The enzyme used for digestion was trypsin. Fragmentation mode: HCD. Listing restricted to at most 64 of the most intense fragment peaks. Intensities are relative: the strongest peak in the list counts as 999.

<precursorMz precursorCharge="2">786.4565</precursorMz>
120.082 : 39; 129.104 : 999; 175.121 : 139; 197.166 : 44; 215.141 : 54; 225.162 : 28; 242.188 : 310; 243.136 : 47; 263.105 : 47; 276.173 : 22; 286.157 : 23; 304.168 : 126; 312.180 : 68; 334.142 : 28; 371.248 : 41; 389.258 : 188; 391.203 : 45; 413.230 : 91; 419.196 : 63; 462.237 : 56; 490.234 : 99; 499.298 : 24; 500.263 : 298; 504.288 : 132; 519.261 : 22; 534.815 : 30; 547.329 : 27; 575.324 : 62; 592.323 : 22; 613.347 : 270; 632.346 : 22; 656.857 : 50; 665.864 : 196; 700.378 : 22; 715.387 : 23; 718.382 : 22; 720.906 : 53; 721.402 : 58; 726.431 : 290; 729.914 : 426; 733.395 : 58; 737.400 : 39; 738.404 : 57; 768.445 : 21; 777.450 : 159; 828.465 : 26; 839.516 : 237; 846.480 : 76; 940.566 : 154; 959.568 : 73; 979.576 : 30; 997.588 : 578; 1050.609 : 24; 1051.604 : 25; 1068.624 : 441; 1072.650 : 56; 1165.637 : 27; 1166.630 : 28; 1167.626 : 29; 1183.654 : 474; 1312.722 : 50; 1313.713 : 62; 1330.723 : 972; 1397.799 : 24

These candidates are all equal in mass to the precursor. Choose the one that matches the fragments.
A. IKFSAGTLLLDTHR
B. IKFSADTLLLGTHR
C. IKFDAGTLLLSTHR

C. Number of matched b and y ions: 12 for A, 12 for B and 26 for C.

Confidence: 0.99
Labelled peaks: 175.121 y1, 312.180 y2, 413.230 y3, 500.263 y4, 613.347 y5, 726.431 y6, 839.516 y7, 940.566 y8, 997.588 y9, 499.298 y9^2, 1068.624 y10, 534.815 y10^2, 1183.654 y11, 1330.723 y12, 665.864 y12^2, 729.914 y13^2, 242.188 b2, 389.258 b3, 504.288 b4, 575.324 b5, 632.346 b6, 733.395 b7, 846.480 b8, 959.568 b9, 1072.650 b10, 1397.799 b13, 979.576 y9-H2O, 1050.609 y10-H2O, 1051.604 y10-NH3, 1165.637 y11-H2O, 1166.630 y11-NH3, 1312.722 y12-H2O, 656.857 y12-H2O^2, 720.906 y13-H2O^2, 721.402 y13-NH3^2, 225.162 b2-NH3, 371.248 b3-H2O, 715.387 b7-H2O, 828.465 b8-H2O, 547.329 a5, 777.450 prec-H2O^2, 215.141 internal TL, 263.105 internal FD, 276.173 internal KF, 334.142 internal FDA, 391.203 internal KFD, 462.237 internal KFDA, 120.082 immonium F, 1167.626 y11-NH3+i